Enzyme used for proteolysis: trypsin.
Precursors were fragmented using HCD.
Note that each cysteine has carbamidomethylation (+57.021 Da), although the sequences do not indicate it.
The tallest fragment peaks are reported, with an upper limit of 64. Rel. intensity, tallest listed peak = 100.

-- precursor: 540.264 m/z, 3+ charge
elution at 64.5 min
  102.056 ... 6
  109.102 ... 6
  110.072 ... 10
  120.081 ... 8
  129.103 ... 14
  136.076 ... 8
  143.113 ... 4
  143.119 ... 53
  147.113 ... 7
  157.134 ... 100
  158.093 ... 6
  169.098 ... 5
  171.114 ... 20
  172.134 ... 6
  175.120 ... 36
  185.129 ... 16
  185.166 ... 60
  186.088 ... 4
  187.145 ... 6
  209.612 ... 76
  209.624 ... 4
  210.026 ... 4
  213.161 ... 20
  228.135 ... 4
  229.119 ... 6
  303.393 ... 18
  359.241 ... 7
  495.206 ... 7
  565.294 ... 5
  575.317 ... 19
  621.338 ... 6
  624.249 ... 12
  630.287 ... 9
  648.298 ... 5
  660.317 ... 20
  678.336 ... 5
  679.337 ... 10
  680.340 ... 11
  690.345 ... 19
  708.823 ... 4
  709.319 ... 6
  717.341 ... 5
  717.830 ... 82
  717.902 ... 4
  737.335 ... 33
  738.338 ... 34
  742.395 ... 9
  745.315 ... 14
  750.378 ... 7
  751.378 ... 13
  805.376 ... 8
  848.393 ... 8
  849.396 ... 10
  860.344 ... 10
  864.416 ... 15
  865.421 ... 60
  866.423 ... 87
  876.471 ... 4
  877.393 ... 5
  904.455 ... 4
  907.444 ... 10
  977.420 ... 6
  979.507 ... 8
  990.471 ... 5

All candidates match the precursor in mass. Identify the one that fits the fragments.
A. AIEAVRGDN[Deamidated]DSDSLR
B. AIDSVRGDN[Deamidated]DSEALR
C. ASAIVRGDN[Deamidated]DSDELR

It's B: AIDSVRGDN[Deamidated]DSEALR.

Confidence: secure
Fragment matches: 102.056: E immonium | 157.134: a2 | 158.093: y1-NH3 | 175.120: y1 | 185.129: b2 | 359.241: y3 | 575.317: y5 | 660.317: y12(2+) | 690.345: y6 | 708.823: y13-H2O(2+) | 709.319: y13-NH3(2+) | 717.830: y13(2+) | 805.376: y7 | 977.420: y9